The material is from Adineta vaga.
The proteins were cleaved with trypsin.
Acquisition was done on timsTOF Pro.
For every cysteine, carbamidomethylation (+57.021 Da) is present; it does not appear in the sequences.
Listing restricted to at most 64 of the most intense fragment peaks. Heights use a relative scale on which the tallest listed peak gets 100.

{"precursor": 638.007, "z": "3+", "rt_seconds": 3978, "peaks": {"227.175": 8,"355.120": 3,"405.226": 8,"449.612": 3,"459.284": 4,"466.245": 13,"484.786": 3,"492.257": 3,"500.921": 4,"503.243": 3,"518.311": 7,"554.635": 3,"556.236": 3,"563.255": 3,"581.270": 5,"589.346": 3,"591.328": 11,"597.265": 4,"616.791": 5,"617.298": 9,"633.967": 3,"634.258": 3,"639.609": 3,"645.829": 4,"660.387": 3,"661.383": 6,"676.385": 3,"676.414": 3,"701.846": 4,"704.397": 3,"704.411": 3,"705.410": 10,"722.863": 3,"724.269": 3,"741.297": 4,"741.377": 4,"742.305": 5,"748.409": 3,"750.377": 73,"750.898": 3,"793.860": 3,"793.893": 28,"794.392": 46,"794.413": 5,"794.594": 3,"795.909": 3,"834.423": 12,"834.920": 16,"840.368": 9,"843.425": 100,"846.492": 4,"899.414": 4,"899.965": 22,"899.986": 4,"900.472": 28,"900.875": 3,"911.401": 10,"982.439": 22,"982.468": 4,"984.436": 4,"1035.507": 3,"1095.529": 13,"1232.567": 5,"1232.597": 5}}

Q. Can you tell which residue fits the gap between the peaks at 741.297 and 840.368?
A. The observed gap, 99.071, agrees with the residue mass of valine (V), 99.068.

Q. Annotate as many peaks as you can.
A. {"y_16^2+": 843.425, "y_14^2+": 750.377, "y_15^2+ isotope": 794.392, "y_17^2+ isotope": 900.472, "y_15^2+": 793.893, "y_9": 982.439, "y_17^2+": 899.965, "y_16-NH3^2+": 834.920, "y_4": 466.245, "y_10": 1095.529, "y_16-H2O^2+": 834.423, "y_8": 911.401, "y_7": 840.368, "b_2": 227.175, "int. PGLH": 405.226, "int. PGLHI": 518.311, "y_11^2+": 616.791, "y_5": 581.270, "y_11": 1232.597, "y_6": 741.297, "y_13^2+": 701.846, "y_14-H2O^2+": 741.377, "int. PGLHIA": 589.346, "y_5-H2O": 563.255, "y_6-NH3": 724.269}

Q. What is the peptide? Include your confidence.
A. IIVSPGLHIAAVCDSFGR
Match probability: 99%